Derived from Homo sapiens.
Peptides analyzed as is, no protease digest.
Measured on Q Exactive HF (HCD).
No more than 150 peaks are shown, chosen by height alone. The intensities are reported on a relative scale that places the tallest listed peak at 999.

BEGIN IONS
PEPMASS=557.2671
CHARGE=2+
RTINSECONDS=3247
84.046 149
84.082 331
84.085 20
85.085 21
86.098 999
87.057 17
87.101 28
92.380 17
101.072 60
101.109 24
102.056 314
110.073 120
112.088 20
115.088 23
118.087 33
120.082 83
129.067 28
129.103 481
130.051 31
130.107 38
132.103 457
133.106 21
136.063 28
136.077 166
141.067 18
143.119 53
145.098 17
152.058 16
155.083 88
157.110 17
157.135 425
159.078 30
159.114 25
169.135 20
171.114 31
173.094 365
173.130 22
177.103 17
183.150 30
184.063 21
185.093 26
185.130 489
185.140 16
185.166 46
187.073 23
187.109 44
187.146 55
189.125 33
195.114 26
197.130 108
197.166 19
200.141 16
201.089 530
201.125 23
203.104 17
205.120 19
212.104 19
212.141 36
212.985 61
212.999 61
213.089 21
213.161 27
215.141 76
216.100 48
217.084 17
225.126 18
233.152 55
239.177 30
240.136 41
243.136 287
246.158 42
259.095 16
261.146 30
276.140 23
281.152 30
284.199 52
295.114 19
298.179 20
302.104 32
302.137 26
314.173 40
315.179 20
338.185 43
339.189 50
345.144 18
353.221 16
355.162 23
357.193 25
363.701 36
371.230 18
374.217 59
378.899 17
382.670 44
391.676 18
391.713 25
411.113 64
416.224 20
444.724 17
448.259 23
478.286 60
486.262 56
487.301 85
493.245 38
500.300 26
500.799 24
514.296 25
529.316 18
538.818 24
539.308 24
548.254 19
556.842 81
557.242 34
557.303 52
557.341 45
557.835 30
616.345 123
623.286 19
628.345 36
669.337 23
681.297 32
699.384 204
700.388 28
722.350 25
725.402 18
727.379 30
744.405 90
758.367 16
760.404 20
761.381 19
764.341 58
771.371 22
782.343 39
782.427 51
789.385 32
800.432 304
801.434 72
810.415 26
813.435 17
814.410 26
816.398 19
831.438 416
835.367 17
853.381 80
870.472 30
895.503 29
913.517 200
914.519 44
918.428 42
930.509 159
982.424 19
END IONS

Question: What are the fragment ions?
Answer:
ion	m/z
Imm-L/I	86.098
y1	132.103
Imm-K-NH3	84.082
Imm-E	102.056
y2-H2O	243.136
Imm-E-H2O	84.046
Imm-F	120.082
b7	853.381
b6-H2O++	382.670
b8-CH4SO	918.428
y3-H2O	314.173
b6	782.343
b2-CH4SO	212.141
b5	681.297
b7-CH4SO	789.385
y2	261.146
Imm-L/I 13C	87.101
int ETA	302.137
a1	101.109
b2	276.140
Imm-K-NH3 13C	85.085
y1 13C	133.106
y3-H2O 13C	315.179
p-H2O++	548.254
b8	982.424
b6++	391.676
b7-H2O	835.367

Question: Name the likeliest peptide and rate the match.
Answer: KM(ox)FEETAEL
Estimated confidence: near certain, 99%